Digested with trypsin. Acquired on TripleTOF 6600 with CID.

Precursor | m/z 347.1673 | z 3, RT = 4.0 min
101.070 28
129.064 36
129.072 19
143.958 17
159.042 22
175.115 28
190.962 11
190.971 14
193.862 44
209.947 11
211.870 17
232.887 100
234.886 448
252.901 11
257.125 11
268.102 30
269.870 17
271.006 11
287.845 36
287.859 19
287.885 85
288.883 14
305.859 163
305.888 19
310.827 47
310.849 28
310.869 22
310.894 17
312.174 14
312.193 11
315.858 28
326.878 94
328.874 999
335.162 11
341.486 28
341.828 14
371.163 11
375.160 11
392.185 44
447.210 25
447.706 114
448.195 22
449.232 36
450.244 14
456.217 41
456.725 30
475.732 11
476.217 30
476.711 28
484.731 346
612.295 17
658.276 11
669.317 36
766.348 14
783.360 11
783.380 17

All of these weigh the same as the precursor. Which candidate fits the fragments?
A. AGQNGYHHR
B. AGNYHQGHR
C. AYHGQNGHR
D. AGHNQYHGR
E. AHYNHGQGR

Choice A (AGQNGYHHR). Counting the matched b and y ions gives 12 for A, 4 for B, 2 for C, 3 for D and 1 for E.

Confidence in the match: 99%
Matched peaks:
  101.070 a2
  129.064 b2
  175.115 y1
  257.125 b3
  312.174 y2
  335.162 y5^2
  341.486 precursor-17^3
  371.163 b4
  392.185 y6^2
  447.706 y7-17^2
  449.232 y3
  456.217 y7^2
  476.217 y8-17^2
  484.731 y8^2
  612.295 y4
  669.317 y5
  766.348 y6-17
  783.360 y6